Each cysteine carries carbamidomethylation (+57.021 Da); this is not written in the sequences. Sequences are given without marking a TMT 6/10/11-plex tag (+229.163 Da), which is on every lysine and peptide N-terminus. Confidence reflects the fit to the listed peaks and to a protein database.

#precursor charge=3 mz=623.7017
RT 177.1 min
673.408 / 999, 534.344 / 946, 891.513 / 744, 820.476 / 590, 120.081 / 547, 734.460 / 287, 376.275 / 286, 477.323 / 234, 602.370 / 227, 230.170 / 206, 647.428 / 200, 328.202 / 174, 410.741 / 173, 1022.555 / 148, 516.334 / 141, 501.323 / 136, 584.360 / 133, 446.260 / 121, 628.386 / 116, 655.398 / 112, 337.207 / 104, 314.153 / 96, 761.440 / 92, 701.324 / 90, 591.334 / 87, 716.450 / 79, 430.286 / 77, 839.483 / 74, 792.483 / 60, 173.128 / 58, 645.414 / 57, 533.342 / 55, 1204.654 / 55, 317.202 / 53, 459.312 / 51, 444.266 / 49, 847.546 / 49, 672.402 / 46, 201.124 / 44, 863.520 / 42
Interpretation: SIATAFAMLSLGTK [99%]
Modified residues: only the fixed ones
Calculated monoisotopic mass: 1868.0847 Da
Precursor mass error: -0.8 ppm
Matched intensity: 84%
Cleavages seen: 13 of 13
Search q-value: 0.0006
Precursor neutral mass: 1868.083 Da
Residues the ladder does not order: none
Interpreted peaks: {"imm. F": 120.08, "int LS-CO": 173.13, "int LS": 201.12, "whole tag": 230.17, "b1": 317.20, "y1": 376.28, "b2": 430.29, "y2-H2O": 459.31, "y2": 477.32, "b3": 501.32, "y3-H2O": 516.33, "y3": 534.34, "b4-H2O": 584.36, "b4": 602.37, "a5": 645.41, "y4": 647.43, "b5-H2O": 655.40, "b5": 673.41, "y5-H2O": 716.45, "y5": 734.46, "a6": 792.48, "b6": 820.48, "y6": 847.55, "a7": 863.52, "b7": 891.51, "b8": 1022.56, "b10-H2O": 1204.65}

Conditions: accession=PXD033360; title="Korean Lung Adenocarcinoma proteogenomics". Organism: Homo sapiens. The sample: material: lung tissue; clinical group: never-smoker lung adenocarcinoma without EGFR or ALK alteration; extract: tryptic peptides, high-pH reversed-phase fraction, global proteome; fraction: 16. Digestion was done with trypsin. Note that the data were acquired on Q Exactive with HCD fragmentation.